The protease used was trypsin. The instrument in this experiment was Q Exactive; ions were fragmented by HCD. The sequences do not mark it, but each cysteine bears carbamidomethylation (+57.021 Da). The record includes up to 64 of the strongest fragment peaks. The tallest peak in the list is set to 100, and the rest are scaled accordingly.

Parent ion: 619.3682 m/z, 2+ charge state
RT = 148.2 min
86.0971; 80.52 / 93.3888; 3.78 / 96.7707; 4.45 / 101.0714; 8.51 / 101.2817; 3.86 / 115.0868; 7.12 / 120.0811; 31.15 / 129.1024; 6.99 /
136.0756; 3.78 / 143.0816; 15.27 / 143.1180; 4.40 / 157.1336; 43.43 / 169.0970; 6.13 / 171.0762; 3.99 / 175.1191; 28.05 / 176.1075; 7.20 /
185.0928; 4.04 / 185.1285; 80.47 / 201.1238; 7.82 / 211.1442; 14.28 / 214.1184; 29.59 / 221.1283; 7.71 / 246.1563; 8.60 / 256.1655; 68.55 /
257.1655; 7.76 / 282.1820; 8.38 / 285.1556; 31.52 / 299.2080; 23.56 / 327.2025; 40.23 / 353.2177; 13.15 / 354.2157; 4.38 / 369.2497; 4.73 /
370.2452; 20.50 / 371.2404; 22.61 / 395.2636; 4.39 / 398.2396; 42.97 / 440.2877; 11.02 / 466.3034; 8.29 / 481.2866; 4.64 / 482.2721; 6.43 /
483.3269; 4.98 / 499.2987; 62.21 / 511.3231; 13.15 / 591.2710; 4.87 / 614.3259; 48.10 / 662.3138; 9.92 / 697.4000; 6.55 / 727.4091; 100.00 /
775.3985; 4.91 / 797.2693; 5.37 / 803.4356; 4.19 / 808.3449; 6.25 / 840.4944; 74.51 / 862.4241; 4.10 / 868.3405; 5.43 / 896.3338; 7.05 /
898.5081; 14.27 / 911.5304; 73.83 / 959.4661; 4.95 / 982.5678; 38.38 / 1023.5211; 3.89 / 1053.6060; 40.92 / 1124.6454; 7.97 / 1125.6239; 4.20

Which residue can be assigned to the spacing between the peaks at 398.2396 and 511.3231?
Gap: 113.0835 | Match: leucine or isoleucine (L/I) | Residue mass: 113.0841

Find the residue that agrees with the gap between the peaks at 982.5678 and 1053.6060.
They sit 71.0382 apart, and that matches alanine (A) (residue mass 71.0371).

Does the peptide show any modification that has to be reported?
No, none to report.

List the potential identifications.
LAAAAILDQPVR
Confidence: firm, 99%

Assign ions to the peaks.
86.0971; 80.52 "immonium L/I" / 93.3888; 3.78 "unknown" / 96.7707; 4.45 "unknown" / 101.0714; 8.51 "immonium Q" / 101.2817; 3.86 "unknown" / 115.0868; 7.12 "AA-CO internal" / 120.0811; 31.15 "unknown" / 129.1024; 6.99 "unknown" /
136.0756; 3.78 "unknown" / 143.0816; 15.27 "AA internal" / 143.1180; 4.40 "unknown" / 157.1336; 43.43 "a2" / 169.0970; 6.13 "unknown" / 171.0762; 3.99 "unknown" / 175.1191; 28.05 "y1" / 176.1075; 7.20 "unknown" /
185.0928; 4.04 "unknown" / 185.1285; 80.47 "b2" / 201.1238; 7.82 "unknown" / 211.1442; 14.28 "unknown" / 214.1184; 29.59 "AAA internal" / 221.1283; 7.71 "unknown" / 246.1563; 8.60 "unknown" / 256.1655; 68.55 "b3" /
257.1655; 7.76 "unknown" / 282.1820; 8.38 "unknown" / 285.1556; 31.52 "AAAA internal" / 299.2080; 23.56 "a4" / 327.2025; 40.23 "b4" / 353.2177; 13.15 "unknown" / 354.2157; 4.38 "y3-NH3" / 369.2497; 4.73 "AAIL internal" /
370.2452; 20.50 "a5" / 371.2404; 22.61 "y3" / 395.2636; 4.39 "unknown" / 398.2396; 42.97 "b5" / 440.2877; 11.02 "unknown" / 466.3034; 8.29 "unknown" / 481.2866; 4.64 "y4-H2O" / 482.2721; 6.43 "y4-NH3" /
483.3269; 4.98 "a6" / 499.2987; 62.21 "y4" / 511.3231; 13.15 "b6" / 591.2710; 4.87 "unknown" / 614.3259; 48.10 "y5" / 662.3138; 9.92 "unknown" / 697.4000; 6.55 "unknown" / 727.4091; 100.00 "y6" /
775.3985; 4.91 "unknown" / 797.2693; 5.37 "unknown" / 803.4356; 4.19 "unknown" / 808.3449; 6.25 "unknown" / 840.4944; 74.51 "y7" / 862.4241; 4.10 "unknown" / 868.3405; 5.43 "unknown" / 896.3338; 7.05 "unknown" /
898.5081; 14.27 "unknown" / 911.5304; 73.83 "y8" / 959.4661; 4.95 "unknown" / 982.5678; 38.38 "y9" / 1023.5211; 3.89 "unknown" / 1053.6060; 40.92 "y10" / 1124.6454; 7.97 "y11" / 1125.6239; 4.20 "unknown"

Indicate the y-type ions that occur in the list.
y1, y3, y4, y5, y6, y7, y8, y9, y10 and y11.

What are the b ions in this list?
b2, b3, b4, b5 and b6.

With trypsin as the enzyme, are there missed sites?
Count: 0.

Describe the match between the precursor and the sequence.
Since the calculated m/z is 619.3668, the error works out to +2.3 ppm.